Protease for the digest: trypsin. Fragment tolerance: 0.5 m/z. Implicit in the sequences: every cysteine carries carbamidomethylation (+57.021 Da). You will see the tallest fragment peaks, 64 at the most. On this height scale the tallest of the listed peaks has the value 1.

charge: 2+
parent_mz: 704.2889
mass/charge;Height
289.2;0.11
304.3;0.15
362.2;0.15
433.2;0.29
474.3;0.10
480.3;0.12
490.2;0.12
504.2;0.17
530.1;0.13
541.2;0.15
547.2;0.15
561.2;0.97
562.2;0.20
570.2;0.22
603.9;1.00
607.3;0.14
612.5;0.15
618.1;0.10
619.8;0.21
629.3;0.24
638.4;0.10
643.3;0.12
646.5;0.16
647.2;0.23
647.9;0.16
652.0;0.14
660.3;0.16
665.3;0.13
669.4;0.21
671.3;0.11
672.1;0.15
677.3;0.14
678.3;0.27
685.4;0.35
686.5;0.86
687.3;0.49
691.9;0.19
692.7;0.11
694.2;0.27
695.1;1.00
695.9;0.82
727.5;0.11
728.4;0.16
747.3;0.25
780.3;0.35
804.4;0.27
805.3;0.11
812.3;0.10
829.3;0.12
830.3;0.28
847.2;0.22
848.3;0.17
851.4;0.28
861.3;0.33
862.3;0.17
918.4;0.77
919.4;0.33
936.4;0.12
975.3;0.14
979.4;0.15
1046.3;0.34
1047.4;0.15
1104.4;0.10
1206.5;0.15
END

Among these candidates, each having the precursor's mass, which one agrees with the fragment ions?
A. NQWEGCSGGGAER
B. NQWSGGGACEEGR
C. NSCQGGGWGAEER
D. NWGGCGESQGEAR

C; NSCQGGGWGAEER. Tally of matched b and y ions: 7 for A, 6 for B, 18 for C and 2 for D.

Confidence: confident
Fragment matches:
m/z 433.2: y3
m/z 504.2: y4
m/z 561.2: y5
m/z 747.3: y6
m/z 804.4: y7
m/z 861.3: y8
m/z 918.4: y9
m/z 1046.3: y10
m/z 1206.5: y11
m/z 603.9: y11++
m/z 647.2: y12++
m/z 362.2: b3
m/z 490.2: b4
m/z 547.2: b5
m/z 847.2: b8
m/z 975.3: b10
m/z 1104.4: b11
m/z 530.1: b5-NH3
m/z 829.3: b8-H2O
m/z 830.3: b8-NH3
m/z 695.1: parent-H2O++
m/z 562.2: y5 iso1
m/z 805.3: y7 iso1
m/z 862.3: y8 iso1
m/z 919.4: y9 iso1
m/z 1047.4: y10 iso1